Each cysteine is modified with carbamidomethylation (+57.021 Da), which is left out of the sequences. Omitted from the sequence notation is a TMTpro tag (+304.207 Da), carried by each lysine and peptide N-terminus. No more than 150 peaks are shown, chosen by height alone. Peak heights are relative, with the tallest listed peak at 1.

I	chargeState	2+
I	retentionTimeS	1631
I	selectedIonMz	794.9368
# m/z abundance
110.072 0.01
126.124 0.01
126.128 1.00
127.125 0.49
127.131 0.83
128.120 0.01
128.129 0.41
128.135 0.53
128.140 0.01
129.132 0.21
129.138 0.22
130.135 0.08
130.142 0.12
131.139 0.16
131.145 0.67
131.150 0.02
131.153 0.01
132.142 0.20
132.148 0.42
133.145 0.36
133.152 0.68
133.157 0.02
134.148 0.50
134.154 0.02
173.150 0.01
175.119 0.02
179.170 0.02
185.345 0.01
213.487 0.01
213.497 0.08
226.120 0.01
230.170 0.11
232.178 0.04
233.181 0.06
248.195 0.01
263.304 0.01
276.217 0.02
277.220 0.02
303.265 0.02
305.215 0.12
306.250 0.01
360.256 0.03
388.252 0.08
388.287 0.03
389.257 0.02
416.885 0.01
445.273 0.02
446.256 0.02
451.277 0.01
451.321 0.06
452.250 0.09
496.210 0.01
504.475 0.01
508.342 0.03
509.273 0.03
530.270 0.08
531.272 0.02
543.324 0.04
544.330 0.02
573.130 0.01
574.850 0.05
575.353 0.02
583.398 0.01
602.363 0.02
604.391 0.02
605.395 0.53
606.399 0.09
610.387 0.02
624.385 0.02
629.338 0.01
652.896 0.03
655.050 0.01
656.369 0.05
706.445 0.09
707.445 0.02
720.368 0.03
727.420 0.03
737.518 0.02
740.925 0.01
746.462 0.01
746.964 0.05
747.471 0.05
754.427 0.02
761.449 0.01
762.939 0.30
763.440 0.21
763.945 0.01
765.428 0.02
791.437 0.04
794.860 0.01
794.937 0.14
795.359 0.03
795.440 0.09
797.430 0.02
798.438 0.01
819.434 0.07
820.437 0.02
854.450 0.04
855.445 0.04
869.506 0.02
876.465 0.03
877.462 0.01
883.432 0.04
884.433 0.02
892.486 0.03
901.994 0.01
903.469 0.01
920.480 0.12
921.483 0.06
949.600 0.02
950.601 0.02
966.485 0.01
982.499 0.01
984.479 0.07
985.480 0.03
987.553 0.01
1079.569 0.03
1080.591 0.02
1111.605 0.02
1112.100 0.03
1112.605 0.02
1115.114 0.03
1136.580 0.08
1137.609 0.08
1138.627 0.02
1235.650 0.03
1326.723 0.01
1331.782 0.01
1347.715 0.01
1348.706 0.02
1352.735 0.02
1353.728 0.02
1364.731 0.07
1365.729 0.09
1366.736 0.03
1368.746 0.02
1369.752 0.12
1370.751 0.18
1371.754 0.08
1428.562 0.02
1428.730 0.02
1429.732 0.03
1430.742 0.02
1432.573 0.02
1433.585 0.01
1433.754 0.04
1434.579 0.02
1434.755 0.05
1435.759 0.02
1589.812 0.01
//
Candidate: M(+15.99)GPNYTPGK
Confidence: 99%
Mods: oxidation on M1
Precursor mass error: +0.9 ppm
Share of listed intensity explained: 76%
Backbone bonds with an ion: 7 of 8
Protein: Elongation factor 2 (EEF2, P13639)
Position in protein: 430-438
Taxon: Homo sapiens
Neutral mass: 1587.859 Da
Cleavage: one end was not made by the enzyme
Order not fixed by the main ion series: P3-N4
Peak identities:
ion	m/z
tag reporter	126.12
tag reporter	126.13
tag reporter	127.13
tag reporter	127.13
tag reporter	128.13
tag reporter	128.14
tag reporter	128.14
tag reporter	129.13
tag reporter	129.14
tag reporter	130.14
tag reporter	130.14
tag reporter	131.14
tag reporter	131.15
tag reporter	131.15
tag reporter	132.14
tag reporter	132.15
tag reporter	133.15
tag reporter	133.15
tag reporter	133.16
tag reporter	134.15
tag reporter	134.15
tag ion	305.22
b2-64	445.27
y1	451.32
b1	452.25
y2	508.34
b2	509.27
y3	605.40
y3 iso1	606.40
b4-64	656.37
y4	706.45
y4 iso1	707.45
b4	720.37
p-64^2	762.94
p-64^2 iso1	763.44
p-64^2 iso2	763.95
p^2	794.94
p^2 iso1	795.44
b5-64	819.43
b5-64 iso1	820.44
y5	869.51
b5	883.43
b5 iso1	884.43
b6-64	920.48
b6-64 iso1	921.48
b6	984.48
b6 iso1	985.48

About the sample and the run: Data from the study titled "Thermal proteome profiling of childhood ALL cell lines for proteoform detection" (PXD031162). The sample was taken from Homo sapiens. Experimental condition: material: cells; health: childhood B cell precursor acute lymphoblastic leukemia; extract: soluble protein after heat treatment; fraction: 56. Proteins were digested with trypsin. Fragmentation was carried out by HCD, with Q Exactive HF as the instrument.